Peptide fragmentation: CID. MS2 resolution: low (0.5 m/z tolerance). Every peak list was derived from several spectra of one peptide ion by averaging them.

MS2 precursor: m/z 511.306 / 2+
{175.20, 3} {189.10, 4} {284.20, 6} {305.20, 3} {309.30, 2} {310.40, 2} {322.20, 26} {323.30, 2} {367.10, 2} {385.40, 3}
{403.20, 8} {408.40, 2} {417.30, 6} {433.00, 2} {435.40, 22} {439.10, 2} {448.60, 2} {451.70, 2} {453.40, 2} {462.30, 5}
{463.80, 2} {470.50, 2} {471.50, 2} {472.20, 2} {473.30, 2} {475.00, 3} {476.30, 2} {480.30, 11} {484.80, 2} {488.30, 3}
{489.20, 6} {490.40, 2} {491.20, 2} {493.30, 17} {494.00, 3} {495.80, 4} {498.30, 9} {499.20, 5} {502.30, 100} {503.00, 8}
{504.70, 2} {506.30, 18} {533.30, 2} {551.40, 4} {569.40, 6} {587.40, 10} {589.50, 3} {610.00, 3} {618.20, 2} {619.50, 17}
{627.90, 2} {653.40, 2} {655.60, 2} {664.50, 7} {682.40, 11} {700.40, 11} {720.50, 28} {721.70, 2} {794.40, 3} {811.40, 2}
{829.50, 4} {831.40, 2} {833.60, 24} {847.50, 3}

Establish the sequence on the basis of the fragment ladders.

Charge 2+ and m/z 511.306 put the neutral mass of the precursor at 1020.597 Da.

y series, C-terminal residue first, counted from water plus a proton (19.018):
y1 175.20: +156.18 = R
y2 322.20: +147.00 = F
y3 435.40: +113.20 = L/I
y4 506.30: +70.90 = A
y5 619.50: +113.20 = L/I
y6 720.50: +101.00 = T
y7 833.60: +113.10 = L/I
The last y ion falls 188.00 short of MH+, which corresponds to possibly G + M, or S + T (order not shown)

Take a proton (1.007) as the start and read the b series from the N-terminus:
b2 189.10: +188.09 = possibly G + M, or S + T (order not shown)
b4 403.20: +214.10 = possibly D + V, or L/I + T (order not shown)
b6 587.40: +184.20 = possibly A + L/I, or P + S (order not shown)
b7 700.40: +113.00 = L/I
b8 847.50: +147.10 = F
Between the last b ion and the whole peptide (MH+ - H2O): 156.09 = R

From these steps alone: [188.09]LTLALFR. Mass does not tell L from I, so L stands for either.

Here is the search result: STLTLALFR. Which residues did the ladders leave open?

- ST: calculated 188.080, observed 188.09
Its calculated mass is 1020.597 Da, and the precursor gives 1020.597.

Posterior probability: 0.99
Identified fragments: {"502.30": "precursor-H2O++", "720.50": "y6+", "322.20": "y2+", "833.60": "y7+", "435.40": "y3+", "506.30": "y4+", "619.50": "y5+", "700.40": "b7+", "682.40": "b7-H2O+", "587.40": "b6+", "498.30": "b5-H2O+", "403.20": "b4+", "284.20": "b3-H2O+", "569.40": "b6-H2O+", "189.10": "b2+", "829.50": "b8-H2O+", "175.20": "y1+", "305.20": "y2-NH3+", "847.50": "b8+"}